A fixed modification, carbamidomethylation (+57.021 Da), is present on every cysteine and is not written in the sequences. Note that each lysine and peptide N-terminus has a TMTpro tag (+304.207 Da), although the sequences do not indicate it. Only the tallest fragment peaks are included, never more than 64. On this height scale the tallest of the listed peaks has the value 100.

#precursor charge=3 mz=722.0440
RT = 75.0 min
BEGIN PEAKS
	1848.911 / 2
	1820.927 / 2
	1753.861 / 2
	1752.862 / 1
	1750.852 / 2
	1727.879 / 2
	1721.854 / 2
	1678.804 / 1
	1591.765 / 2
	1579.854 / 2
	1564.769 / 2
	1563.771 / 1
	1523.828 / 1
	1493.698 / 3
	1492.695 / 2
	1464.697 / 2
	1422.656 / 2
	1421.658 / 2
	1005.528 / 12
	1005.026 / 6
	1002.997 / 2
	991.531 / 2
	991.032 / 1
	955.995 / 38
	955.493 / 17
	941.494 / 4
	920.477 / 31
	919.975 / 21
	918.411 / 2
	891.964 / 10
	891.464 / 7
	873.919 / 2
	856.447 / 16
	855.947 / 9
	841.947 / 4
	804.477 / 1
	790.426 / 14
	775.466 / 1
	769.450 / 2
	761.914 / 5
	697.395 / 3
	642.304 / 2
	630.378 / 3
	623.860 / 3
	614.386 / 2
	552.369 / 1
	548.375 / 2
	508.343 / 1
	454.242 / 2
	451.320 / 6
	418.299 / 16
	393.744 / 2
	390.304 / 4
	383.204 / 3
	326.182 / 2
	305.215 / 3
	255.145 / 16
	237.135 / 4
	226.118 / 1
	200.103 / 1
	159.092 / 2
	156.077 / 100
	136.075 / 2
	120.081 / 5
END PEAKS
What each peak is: y1+ +H at 156.077; y2+ +V at 255.145; y3+ +A at 326.182; y4+ +G at 383.204; y5+ +A at 454.242; y7+ +GM at 642.304; y9+ +FE at 918.411; y16++ at 873.919; b1+ +I at 418.299; b3+ +PD at 630.378; b4++ +R at 393.744; b8++ at 623.860; b9++ +F at 697.395; b10++ +E at 761.914; b11+ +G at 1579.854; b11++ at 790.426; b12++ +M at 855.947; b13++ +A at 891.464; b14++ +G at 919.975; b15++ +A at 955.493; b16++ +V at 1005.026; y2-H2O+ at 237.135; b4-NH3+ at 769.450; b14-H2O+ at 1820.927; a1+ at 390.304; int AGA at 200.103; immonium F at 120.081; immonium Y at 136.075; whole tag at 305.215; b12++ isotope at 856.447; b13++ isotope at 891.964; b14++ isotope at 920.477; b15++ isotope at 955.995; b16++ isotope at 1005.528
ID: IPDRPYSLFEGMAGAVH (confidence 99%)
Modified residues: only the fixed ones
Elemental formula: C92[13C]7H151N23[15N]2O27S
Monoisotopic mass: 2163.1108 Da
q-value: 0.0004
Protein: LanC-like protein 2 (Lancl2, Q9JJK2)
Cleavage: one end was not made by the enzyme

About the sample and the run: Sample organism: Mus musculus. Conditions of this sample: extract: streptavidin-enriched biotinylated proteins; fraction: fraction 8. Digestion protease: trypsin. Fragmentation by HCD.